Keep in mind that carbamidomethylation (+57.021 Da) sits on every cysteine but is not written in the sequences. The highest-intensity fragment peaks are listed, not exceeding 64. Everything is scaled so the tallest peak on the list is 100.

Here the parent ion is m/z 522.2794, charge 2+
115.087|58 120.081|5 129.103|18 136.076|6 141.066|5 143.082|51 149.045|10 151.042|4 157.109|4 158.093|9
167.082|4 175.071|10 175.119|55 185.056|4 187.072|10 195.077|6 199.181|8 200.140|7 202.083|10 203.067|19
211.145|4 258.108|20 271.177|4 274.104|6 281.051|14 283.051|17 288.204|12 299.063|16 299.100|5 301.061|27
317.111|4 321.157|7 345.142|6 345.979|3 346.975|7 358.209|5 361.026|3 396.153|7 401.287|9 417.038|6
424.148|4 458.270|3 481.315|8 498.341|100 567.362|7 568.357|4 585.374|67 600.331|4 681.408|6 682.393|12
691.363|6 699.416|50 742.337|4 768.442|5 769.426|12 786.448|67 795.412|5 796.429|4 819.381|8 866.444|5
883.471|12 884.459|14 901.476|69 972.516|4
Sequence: AADSNSPLLR
Assignment confidence: near certain
Also possible: none found
Chemical formula: C43H74N14O16
Share of listed intensity explained: 74%
Bonds covered: 9 of 9
Order not fixed by the main ion series: none
Matched peaks:
115.087,a2
143.082,b2
157.109,y1-H2O
158.093,y1-NH3
175.071,int DS-CO
175.119,y1
185.056,int DS-H2O
187.072,int AD
202.083,int SN
203.067,int DS
211.145,int PL
258.108,b3
271.177,y2-NH3
274.104,int ADS
288.204,y2
299.100,int DSN-H2O
317.111,int DSN
345.142,b4
401.287,y3
481.315,y4-NH3
498.341,y4
567.362,y5-H2O
585.374,y5
681.408,y6-H2O
682.393,y6-NH3
699.416,y6
768.442,y7-H2O
769.426,y7-NH3
786.448,y7
883.471,y8-H2O
901.476,y8
972.516,y9

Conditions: Taxon: Homo sapiens. Fragmentation | HCD.